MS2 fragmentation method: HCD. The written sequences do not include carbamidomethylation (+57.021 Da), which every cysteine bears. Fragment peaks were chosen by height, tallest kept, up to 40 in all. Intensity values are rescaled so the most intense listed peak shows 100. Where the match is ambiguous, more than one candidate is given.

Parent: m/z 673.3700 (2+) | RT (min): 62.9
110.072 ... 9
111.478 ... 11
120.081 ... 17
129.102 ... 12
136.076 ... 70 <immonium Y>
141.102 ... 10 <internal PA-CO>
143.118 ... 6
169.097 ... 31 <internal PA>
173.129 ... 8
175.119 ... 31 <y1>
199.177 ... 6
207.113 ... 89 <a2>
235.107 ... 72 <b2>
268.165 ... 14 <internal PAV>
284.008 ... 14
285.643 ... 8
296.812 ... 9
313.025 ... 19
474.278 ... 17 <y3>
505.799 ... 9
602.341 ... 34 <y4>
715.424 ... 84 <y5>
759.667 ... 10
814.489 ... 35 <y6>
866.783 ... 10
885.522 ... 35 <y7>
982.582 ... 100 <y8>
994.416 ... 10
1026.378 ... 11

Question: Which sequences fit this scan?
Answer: {"YAEPAVLQWIR": "strong, 90%"}

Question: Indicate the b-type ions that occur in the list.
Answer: b2.

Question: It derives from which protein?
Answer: Ribose-phosphate pyrophosphokinase 2 (PRPS2, P11908), residues 146 to 156.